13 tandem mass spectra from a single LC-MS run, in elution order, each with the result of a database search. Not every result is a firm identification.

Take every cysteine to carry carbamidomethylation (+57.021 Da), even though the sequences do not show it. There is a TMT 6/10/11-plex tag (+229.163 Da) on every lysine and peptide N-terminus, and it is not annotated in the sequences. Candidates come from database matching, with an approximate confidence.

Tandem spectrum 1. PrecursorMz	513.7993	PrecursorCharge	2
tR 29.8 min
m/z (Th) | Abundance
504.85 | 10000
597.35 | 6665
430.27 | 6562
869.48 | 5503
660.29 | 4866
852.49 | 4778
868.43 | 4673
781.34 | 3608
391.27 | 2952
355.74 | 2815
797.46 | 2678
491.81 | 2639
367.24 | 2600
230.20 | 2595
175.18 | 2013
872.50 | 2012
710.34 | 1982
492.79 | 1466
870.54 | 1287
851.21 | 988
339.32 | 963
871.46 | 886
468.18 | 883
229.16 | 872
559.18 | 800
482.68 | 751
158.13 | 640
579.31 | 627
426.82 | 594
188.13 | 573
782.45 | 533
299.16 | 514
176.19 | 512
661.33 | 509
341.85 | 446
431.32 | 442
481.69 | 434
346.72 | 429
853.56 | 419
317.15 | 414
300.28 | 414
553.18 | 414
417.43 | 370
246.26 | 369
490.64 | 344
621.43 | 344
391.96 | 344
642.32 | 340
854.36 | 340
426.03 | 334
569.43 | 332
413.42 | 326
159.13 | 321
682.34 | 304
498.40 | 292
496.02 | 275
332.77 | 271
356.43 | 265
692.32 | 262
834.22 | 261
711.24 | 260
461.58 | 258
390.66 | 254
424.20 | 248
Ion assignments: 175.18 = y1; 246.26 = y2; 317.15 = y3; 430.27 = y4; 559.18 = y5; 660.29 = y6; 367.24 = b1; 468.18 = b2; 597.35 = b3; 710.34 = b4; 355.74 = b4++; 781.34 = b5; 391.27 = b5++; 852.49 = b6; 158.13 = y1-NH3; 229.16 = y2-NH3; 299.16 = y3-H2O; 642.32 = y6-H2O; 579.31 = b3-H2O; 692.32 = b4-H2O; 339.32 = a1; 569.43 = a3; 504.85 = precursor-H2O++; 431.32 = y4 M+1; 661.33 = y6 M+1; 711.24 = b4 M+1; 782.45 = b5 M+1; 853.56 = b6 M+1
Candidates, best first:
1. HTELAAR [near certain, 99%]
PTMs: only the fixed ones | Formula: C41[13C]4H76N13[15N]O13 | Intensity explained: 63%

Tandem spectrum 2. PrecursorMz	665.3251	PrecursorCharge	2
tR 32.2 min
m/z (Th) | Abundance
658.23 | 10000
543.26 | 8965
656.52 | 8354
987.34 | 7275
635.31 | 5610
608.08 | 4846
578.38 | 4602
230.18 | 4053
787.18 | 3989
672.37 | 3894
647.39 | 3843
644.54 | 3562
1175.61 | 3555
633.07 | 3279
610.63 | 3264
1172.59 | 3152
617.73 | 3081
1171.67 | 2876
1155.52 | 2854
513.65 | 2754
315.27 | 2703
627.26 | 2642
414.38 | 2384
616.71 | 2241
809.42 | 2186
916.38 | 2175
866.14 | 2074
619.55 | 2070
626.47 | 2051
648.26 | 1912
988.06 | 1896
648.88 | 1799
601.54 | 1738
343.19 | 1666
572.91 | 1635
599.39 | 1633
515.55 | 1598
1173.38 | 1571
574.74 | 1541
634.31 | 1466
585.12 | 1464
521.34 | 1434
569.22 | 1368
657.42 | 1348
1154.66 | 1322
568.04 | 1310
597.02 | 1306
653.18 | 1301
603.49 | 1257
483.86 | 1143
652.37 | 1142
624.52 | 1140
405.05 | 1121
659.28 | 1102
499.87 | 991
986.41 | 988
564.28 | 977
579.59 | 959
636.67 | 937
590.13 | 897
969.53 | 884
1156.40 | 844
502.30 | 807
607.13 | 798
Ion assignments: 521.34 = y4; 658.23 = y5; 787.18 = y6; 916.38 = y7; 987.34 = y8; 343.19 = b1; 414.38 = b2; 543.26 = b3; 672.37 = b4; 809.42 = b5; 1155.52 = b8; 578.38 = b8++; 315.27 = a1; 656.52 = precursor-H2O++; 659.28 = y5 M+1; 1156.40 = b8 M+1
Candidates, best first:
1. IAEEHGCQ[Deamidated]R [near certain, 99%]
PTMs: deamidation on Q8 | Formula: C51[13C]4H89N16[15N]O19S | Intensity explained: 40%

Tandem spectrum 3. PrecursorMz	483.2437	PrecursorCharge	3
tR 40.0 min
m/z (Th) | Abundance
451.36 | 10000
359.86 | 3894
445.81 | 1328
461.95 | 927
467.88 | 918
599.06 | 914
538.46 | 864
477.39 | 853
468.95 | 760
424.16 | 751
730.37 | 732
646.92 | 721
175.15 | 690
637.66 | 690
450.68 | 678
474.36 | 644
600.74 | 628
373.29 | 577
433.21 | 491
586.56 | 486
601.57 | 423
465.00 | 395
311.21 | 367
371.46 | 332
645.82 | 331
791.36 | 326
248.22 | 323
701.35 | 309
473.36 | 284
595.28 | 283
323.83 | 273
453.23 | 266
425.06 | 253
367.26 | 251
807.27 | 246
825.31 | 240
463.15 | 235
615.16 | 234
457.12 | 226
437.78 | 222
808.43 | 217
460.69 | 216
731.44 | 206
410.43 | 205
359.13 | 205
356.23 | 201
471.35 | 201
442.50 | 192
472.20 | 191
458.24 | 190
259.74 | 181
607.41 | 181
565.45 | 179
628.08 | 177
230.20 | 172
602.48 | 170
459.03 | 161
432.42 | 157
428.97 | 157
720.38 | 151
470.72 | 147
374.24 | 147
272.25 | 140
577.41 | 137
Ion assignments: 175.15 = y1; 373.29 = y3; 730.37 = y6; 451.36 = y8++; 359.86 = b4++; 538.46 = b7++; 701.35 = b4-NH3; 477.39 = precursor-H2O+++; 374.24 = y3 M+1; 731.44 = y6 M+1
Candidates, best first:
1. RCGDEDLPTR [very likely, 90%]
PTMs: only the fixed ones | Formula: C55[13C]4H99N18[15N]O21S | Intensity explained: 49%

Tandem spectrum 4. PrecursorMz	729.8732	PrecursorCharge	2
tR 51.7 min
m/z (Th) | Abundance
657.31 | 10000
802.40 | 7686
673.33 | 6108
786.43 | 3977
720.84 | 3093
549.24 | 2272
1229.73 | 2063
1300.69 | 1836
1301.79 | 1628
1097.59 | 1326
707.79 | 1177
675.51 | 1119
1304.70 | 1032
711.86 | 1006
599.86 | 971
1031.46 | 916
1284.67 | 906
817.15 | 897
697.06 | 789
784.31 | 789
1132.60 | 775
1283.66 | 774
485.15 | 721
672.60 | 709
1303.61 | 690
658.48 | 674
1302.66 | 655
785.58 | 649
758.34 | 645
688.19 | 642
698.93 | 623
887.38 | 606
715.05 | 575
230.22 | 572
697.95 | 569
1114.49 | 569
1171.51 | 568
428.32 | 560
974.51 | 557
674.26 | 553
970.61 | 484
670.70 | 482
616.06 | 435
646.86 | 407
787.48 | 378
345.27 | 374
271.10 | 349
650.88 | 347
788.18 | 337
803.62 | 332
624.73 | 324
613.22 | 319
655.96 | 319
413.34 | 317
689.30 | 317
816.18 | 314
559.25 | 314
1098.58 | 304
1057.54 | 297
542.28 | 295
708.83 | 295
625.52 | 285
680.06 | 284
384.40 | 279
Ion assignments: 345.27 = y3; 673.33 = y7; 802.40 = y8; 974.51 = y10; 1031.46 = y11; 1132.60 = y12; 428.32 = b2; 485.15 = b3; 542.28 = b4; 657.31 = b5; 786.43 = b6; 1057.54 = b9; 1171.51 = b11; 1284.67 = b12; 271.10 = y2-NH3; 559.25 = y6-NH3; 784.31 = y8-H2O; 758.34 = a6; 720.84 = precursor-H2O++; 658.48 = b5 M+1; 674.26 = y7 M+1; 787.48 = b6 M+1
Candidates, best first:
1. PTGGDEPSSGGLR [near certain, 99%]
PTMs: only the fixed ones | Formula: C57[13C]4H100N17[15N]O23 | Intensity explained: 58%

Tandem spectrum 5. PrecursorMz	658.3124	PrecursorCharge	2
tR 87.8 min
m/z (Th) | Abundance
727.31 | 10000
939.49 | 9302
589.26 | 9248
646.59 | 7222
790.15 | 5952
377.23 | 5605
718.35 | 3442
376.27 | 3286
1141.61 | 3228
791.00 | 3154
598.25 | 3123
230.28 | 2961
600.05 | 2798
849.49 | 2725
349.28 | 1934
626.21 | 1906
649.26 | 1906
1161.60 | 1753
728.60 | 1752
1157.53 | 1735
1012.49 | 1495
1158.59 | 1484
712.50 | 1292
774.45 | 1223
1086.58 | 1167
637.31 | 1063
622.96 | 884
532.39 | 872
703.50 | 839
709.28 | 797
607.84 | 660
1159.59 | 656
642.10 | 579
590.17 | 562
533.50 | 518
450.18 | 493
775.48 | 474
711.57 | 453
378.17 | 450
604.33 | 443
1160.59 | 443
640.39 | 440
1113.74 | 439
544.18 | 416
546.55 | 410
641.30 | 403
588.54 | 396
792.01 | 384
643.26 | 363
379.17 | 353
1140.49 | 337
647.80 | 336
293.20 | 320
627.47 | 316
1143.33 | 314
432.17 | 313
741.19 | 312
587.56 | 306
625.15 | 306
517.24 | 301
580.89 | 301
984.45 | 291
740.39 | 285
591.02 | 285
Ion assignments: 598.25 = y4; 727.31 = y5; 939.49 = y7; 377.23 = b1; 589.26 = b3; 718.35 = b4; 849.49 = b5; 1012.49 = b6; 1141.61 = b7; 450.18 = y3-NH3; 709.28 = y5-H2O; 349.28 = a1; 984.45 = a6; 649.26 = precursor-H2O++; 378.17 = b1 M+1; 590.17 = b3 M+1
Candidates, best first:
1. FPDEMYQ[Deamidated]R [near certain, 99%]
PTMs: deamidation on Q7 | Formula: C56[13C]4H87N12[15N]O18S | Intensity explained: 51%

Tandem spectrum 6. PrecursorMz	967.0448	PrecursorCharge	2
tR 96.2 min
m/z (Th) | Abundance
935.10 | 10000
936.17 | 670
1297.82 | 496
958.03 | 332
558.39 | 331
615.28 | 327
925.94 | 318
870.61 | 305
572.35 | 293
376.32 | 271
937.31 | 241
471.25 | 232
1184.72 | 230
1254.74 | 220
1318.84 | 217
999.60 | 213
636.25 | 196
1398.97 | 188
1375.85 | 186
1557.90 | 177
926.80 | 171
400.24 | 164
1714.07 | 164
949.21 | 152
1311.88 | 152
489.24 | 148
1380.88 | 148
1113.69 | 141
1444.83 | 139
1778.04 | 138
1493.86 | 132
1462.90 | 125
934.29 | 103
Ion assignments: 376.32 = y1; 1318.84 = y10; 471.25 = b3; 558.39 = b4; 615.28 = b5; 870.61 = b8; 999.60 = b9; 1113.69 = b10; 1184.72 = b11; 1297.82 = b12; 1557.90 = b14; 958.03 = precursor-H2O++
Candidates, best first:
1. GLASGPGTENAIM[Oxidation]IK [near certain, 99%]
PTMs: oxidation on M13 | Formula: C78[13C]8H147N19[15N]2O26S | Intensity explained: 19%

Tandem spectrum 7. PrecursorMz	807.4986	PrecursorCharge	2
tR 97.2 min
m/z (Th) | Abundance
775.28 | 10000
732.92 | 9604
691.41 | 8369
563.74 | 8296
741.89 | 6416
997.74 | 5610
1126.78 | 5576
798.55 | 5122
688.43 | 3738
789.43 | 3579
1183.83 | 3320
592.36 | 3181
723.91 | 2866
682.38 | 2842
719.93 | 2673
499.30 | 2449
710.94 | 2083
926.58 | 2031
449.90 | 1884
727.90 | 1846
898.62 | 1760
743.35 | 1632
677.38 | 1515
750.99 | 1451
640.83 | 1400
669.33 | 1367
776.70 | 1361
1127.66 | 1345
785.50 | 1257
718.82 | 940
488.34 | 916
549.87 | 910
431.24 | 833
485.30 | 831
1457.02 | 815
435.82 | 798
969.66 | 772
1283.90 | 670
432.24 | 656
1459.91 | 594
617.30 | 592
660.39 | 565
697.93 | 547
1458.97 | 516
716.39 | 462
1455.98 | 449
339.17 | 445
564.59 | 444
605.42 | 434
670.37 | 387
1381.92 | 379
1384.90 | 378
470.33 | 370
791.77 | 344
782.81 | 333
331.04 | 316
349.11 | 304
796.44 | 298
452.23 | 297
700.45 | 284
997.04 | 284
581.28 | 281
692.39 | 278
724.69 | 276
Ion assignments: 431.24 = y4; 488.34 = y5; 617.30 = y6; 716.39 = y7; 926.58 = y9; 1283.90 = y10; 688.43 = b2; 785.50 = b3; 898.62 = b4; 997.74 = b5; 499.30 = b5++; 1126.78 = b6; 1183.83 = b7; 592.36 = b7++; 1381.92 = b9; 691.41 = b9++; 470.33 = y5-H2O; 660.39 = a2; 969.66 = a5; 798.55 = precursor-H2O++; 1127.66 = b6 M+1
Candidates, best first:
1. TKPLVEGPTTL [near certain, 99%]
PTMs: only the fixed ones | Formula: C68[13C]8H130N14[15N]2O21 | Intensity explained: 40%

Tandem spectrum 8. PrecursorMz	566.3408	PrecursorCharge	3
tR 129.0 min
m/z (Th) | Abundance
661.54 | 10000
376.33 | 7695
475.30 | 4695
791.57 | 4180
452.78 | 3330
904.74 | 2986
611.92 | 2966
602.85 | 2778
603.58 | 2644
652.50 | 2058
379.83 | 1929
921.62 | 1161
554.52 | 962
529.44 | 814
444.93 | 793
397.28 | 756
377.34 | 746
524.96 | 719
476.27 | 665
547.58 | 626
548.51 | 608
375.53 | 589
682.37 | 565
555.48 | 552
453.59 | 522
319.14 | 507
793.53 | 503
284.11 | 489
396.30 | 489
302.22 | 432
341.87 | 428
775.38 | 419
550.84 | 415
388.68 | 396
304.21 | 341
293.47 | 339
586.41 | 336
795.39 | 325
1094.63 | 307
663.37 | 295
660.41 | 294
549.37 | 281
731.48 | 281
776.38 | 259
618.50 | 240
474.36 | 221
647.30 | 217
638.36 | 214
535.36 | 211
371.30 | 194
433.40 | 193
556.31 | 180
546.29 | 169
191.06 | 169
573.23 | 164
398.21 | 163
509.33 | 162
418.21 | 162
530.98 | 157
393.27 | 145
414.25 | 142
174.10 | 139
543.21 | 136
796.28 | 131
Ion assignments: 376.33 = y1; 475.30 = y2; 793.53 = y4; 791.57 = b5; 396.30 = b5++; 904.74 = b6; 452.78 = b6++; 1094.63 = b7; 611.92 = b8++; 661.54 = b9++; 474.36 = b2-H2O; 602.85 = b8-H2O++; 652.50 = b9-H2O++; 603.58 = y3 or y8++; 377.34 = y1 M+1; 476.27 = y2 M+1
Candidates, best first:
1. YVGIEIW[Trp->Kynurenin]QVK [very likely, 90%]
PTMs: oxidation to kynurenine on W7 | Formula: C75[13C]8H131N15[15N]2O20 | Intensity explained: 70%

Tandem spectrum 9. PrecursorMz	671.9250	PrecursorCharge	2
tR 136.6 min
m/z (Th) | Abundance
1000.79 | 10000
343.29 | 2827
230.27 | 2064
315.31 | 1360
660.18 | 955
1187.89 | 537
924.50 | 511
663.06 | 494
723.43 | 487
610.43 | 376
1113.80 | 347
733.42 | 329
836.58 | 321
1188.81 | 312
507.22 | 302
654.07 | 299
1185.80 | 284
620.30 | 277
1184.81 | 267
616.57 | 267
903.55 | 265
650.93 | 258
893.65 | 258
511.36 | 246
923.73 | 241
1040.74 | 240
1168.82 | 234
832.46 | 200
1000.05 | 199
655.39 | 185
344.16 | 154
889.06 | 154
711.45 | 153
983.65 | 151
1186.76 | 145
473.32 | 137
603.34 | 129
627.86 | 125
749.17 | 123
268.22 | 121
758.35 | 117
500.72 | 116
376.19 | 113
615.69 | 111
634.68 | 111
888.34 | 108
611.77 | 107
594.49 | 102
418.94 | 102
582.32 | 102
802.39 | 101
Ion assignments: 507.22 = y4; 620.30 = y5; 733.42 = y6; 903.55 = y8; 1000.79 = y9; 343.29 = b1; 511.36 = b3; 610.43 = b4; 723.43 = b5; 836.58 = b6; 893.65 = b7; 1040.74 = b8; 1168.82 = b9; 315.31 = a1; 663.06 = precursor-H2O++
Candidates, best first:
1. LPAVLLGFQR [near certain, 99%]
PTMs: only the fixed ones | Formula: C61[13C]4H108N15[15N]O14 | Intensity explained: 65%

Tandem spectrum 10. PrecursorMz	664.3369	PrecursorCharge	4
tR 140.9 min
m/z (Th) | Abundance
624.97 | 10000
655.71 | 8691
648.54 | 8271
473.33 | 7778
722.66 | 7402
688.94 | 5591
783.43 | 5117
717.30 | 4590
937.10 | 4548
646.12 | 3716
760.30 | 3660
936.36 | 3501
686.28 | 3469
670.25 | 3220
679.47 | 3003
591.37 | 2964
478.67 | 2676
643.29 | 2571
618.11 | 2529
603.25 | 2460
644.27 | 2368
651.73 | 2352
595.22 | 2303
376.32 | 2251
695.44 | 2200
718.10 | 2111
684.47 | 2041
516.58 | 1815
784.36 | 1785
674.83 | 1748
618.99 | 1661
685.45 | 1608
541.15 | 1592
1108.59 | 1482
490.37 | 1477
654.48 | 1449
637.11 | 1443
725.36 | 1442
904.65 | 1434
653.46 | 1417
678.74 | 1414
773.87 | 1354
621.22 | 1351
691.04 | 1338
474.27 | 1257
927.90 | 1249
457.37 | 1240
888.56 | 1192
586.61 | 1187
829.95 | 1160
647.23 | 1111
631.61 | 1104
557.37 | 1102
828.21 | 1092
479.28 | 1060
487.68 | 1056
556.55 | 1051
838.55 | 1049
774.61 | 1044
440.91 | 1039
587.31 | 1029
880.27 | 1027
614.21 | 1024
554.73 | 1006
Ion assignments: 376.32 = y1; 490.37 = y2; 591.37 = y3; 717.30 = y11++; 773.87 = y12++; 838.55 = y13++; 936.36 = y15++; 670.25 = b3; 783.43 = b4; 1108.59 = b7; 695.44 = b10++; 784.36 = b4 M+1
Candidates, best first:
1. YYNIPVEIPAGFEM[Oxidation]GVTNK with a calcium ion in place of two protons (+37.947 Da); the site is not settled [very likely, 90%]

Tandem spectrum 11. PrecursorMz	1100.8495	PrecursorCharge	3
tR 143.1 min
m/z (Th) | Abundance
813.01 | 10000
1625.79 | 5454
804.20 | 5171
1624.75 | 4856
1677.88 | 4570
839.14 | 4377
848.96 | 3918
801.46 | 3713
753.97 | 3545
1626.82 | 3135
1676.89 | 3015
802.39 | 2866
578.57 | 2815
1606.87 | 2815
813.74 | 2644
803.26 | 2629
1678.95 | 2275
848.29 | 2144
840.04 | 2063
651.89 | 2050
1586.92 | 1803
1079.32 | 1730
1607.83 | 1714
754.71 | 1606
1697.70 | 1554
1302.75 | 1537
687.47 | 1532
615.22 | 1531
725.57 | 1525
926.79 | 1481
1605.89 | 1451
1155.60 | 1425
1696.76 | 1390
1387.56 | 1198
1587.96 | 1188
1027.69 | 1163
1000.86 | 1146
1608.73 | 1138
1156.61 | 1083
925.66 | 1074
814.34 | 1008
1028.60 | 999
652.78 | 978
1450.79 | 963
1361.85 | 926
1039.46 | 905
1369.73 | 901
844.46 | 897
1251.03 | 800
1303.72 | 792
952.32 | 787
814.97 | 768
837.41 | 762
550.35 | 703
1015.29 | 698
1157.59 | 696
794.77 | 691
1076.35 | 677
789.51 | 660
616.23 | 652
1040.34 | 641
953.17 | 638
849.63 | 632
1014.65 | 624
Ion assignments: 837.41 = y8; 952.32 = y9; 1039.46 = y10; 1369.73 = y13; 1624.75 = y16; 813.01 = y16++; 848.29 = y17++; 926.79 = y19++; 1251.03 = y25++; 687.47 = b4; 801.46 = b5; 1027.69 = b7; 1155.60 = b9; 1302.75 = b10; 725.57 = b11++; 753.97 = b12++; 1605.89 = b13; 1676.89 = b14; 839.14 = b14++; 1040.34 = y10 M+1; 1156.61 = b9 M+1; 1303.72 = b10 M+1; 1625.79 = y16 M+1
Candidates, best first:
1. LCALNPEAGFFGVAPGTSNESN[Deamidated]GNAM[Oxidation]AAMR [toss-up, 50%]
2. LCALNPEAGFFGVAPGTSNESN[Deamidated]GNAMAAM[Oxidation]R [toss-up, 40%]
The site of the modification is ambiguous.

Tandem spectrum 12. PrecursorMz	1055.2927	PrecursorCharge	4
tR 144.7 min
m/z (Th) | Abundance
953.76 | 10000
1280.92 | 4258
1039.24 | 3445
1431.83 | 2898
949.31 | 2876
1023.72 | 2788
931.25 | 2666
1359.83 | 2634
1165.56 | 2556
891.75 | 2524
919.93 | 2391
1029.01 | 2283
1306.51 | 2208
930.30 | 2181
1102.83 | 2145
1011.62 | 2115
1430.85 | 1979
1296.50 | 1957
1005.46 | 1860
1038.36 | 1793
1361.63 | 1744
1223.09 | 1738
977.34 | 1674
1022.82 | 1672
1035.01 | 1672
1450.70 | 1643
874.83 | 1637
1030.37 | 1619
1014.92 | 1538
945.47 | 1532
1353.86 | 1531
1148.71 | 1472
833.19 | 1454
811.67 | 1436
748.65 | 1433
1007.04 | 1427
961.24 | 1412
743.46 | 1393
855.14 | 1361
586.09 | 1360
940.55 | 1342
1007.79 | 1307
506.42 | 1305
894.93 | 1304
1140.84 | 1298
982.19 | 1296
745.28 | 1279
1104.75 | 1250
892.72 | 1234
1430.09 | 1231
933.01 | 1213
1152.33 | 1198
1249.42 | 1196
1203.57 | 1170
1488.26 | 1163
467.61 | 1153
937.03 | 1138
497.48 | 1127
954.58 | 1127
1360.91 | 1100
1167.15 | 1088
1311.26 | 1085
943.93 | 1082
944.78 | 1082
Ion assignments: 743.46 = y7; 1359.83 = y12; 1430.85 = y13; 1165.56 = y19++; 1223.09 = y20++; 1296.50 = y21++; 1011.62 = b7; 506.42 = b7++; 1102.83 = b17++; 1280.92 = b18++; 1430.09 = b21++; 953.76 = b21+++; 1360.91 = y12 M+1
Candidates, best first:
1. GVCNLTHCQTLIM[Oxidation]DEADKLLAPEFQDAGVEVLR with an M+1 precursor [likely, 75%]

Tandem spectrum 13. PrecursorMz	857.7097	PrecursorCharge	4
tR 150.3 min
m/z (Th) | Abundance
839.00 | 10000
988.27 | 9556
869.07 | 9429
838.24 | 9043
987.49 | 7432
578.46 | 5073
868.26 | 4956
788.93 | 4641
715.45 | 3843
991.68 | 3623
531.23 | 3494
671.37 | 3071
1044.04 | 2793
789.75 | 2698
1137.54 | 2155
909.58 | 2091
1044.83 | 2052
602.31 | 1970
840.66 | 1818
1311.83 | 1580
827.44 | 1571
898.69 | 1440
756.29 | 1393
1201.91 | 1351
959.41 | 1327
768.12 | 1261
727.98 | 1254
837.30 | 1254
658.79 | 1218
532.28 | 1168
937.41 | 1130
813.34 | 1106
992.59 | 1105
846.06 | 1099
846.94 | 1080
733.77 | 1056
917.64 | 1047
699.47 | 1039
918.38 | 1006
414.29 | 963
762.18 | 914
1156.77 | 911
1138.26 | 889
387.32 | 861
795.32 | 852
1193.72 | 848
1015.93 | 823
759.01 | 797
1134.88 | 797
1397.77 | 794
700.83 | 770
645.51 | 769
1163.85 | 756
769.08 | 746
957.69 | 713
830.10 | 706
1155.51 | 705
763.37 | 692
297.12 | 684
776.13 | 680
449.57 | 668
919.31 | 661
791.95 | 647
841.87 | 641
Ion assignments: 1397.77 = y12; 768.12 = y13++; 909.58 = y16++; 959.41 = y17++; 987.49 = y18++; 658.79 = y18+++; 1044.04 = y19++; 1201.91 = y21++; 868.26 = y23+++; 531.23 = b3; 699.47 = b5; 827.44 = b6; 898.69 = b7; 1015.93 = b17++; 414.29 = b2-H2O or b6++; 578.46 = b9++ or y5-NH3; 671.37 = b10++ or a5; 1137.54 = y20++ or b9-H2O; 532.28 = b3 M+1
Candidates, best first:
1. MAVPAQAQEWLGVLGLHPQEDYVAHGILR [very likely, 90%]
PTMs: only the fixed ones | Formula: C153[13C]4H244N41[15N]O42S | Intensity explained: 33%

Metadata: The material is from Paratrimastix pyriformis. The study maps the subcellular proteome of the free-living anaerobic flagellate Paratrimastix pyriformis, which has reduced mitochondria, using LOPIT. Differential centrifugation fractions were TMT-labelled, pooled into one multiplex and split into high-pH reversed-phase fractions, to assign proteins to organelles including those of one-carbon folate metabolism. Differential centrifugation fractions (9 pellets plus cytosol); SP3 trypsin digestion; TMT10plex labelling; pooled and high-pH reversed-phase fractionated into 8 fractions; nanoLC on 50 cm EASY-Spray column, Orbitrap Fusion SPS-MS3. Experimental condition: material: cells; tmt channels: differential centrifugation subcellular fractions (LOPIT). Digestion protease: trypsin. Tandem mass spectra were obtained on Orbitrap Fusion by means of CID fragmentation. Expect fragment mass errors of up to 0.5 m/z.